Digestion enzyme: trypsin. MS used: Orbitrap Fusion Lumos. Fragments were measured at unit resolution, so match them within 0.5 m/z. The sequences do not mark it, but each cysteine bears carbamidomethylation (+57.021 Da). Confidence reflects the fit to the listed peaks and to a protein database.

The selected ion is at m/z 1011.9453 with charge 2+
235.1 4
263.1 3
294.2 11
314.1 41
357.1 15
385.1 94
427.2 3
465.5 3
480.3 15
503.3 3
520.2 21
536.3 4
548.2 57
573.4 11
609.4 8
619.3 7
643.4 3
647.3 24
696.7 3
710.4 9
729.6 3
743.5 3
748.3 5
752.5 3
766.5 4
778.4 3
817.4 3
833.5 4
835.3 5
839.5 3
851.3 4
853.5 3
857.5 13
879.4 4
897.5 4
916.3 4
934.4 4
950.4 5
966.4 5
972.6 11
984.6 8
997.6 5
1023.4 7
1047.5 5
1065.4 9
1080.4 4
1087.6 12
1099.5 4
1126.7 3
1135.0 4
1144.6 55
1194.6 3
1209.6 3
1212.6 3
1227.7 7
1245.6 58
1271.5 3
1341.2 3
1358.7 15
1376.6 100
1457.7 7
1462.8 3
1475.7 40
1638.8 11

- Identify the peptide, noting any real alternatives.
  [Gln->pyro-Glu]-QAMAYVMTGDDFTESVFK
Est. probability: 99%
Also possible: n/a

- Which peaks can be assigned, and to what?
  y_2: 294.2
b_3: 314.1
a_4: 357.1
b_4: 385.1
y_4: 480.3
a_5: 520.2
b_5: 548.2
y_5: 609.4
a_6: 619.3
b_6: 647.3
y_6: 710.4
b_7: 778.4
y_7-18: 839.5
y_7: 857.5
b_8: 879.4
y_8: 972.6
a_10: 1023.4
y_9: 1087.6
y_10: 1144.6
y_11-18: 1227.7
y_11: 1245.6
y_12-18: 1358.7
y_12: 1376.6
y_13-18: 1457.7
y_13: 1475.7
y_14: 1638.8

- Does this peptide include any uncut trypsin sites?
  No missed cleavages.